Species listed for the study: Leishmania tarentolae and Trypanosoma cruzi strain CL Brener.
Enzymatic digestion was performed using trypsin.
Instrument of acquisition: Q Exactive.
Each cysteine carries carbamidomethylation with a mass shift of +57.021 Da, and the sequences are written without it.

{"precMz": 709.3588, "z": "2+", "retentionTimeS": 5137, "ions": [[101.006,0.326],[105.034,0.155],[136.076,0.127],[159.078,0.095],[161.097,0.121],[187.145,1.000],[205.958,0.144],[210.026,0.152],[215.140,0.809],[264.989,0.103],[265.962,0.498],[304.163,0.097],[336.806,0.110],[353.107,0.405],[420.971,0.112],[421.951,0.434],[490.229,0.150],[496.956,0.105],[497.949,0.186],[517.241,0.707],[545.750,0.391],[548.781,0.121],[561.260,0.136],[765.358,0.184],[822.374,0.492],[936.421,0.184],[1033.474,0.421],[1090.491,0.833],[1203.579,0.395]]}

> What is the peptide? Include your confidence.
TILGPNGGFAGEER
Confidence in the match: very strong, 99%

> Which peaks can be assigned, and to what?
- 304.163: y2 +ER
- 490.229: y4 +GE
- 561.260: y5 +A
- 765.358: y7 +GF
- 822.374: y8 +G
- 936.421: y9 +N
- 1033.474: y10 +P
- 517.241: y10^2
- 1090.491: y11 +G
- 545.750: y11^2
- 1203.579: y12 +L
- 215.140: b2 +TI
- 187.145: a2

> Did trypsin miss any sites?
It has none.

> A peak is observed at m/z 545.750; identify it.
What appears at m/z 545.750 is y11^2, namely the last 11 residues (GPNGGFAGEER), charge 2+.

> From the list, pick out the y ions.
y2, y4, y5, y7, y8, y9, y10, y11 and y12.

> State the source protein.
Uncharacterized protein (Tc00.1047053509063.20, Q4CPH6, Trypanosoma cruzi), residues 27 to 40; the same sequence is also encoded elsewhere (other genes: 1).